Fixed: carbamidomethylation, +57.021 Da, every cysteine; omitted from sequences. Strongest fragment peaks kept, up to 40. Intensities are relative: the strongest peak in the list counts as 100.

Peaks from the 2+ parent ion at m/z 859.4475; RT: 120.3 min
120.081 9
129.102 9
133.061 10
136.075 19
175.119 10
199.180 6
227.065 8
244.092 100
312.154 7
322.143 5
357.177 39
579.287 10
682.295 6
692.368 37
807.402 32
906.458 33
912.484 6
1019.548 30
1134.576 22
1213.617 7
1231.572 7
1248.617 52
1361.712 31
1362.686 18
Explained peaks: b2 = 244.092; y10 = 1248.617; b3 = 357.177; y5 = 692.368; y7 = 906.458; y6 = 807.402; y11 = 1361.712; y8 = 1019.548; y9 = 1134.576; y1 = 175.119; y4 = 579.287; immonium F = 120.081; b2-NH3 = 227.065
Call: DQLLNDLVDIQFER [fairly confident]
PTMs: none | Theoretical neutral mass: 1716.8683 Da | Intensity explained: 80% | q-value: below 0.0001 | Protein's organism: Streptococcus mutans | Measured neutral mass: 1716.880 Da | Residues the ladder does not order: D1-Q2, Q11-E13

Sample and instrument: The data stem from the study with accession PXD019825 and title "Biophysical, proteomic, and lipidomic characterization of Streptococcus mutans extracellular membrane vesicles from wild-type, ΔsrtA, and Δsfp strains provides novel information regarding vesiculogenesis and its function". Sampled organism(s): Streptococcus mutans serotype C. The sample: material: cytoplasmic membrane; medium: Terleckyj defined medium; genotype: sfp deletion. Peptides were produced with trypsin as the protease. MS used: Q Exactive HF.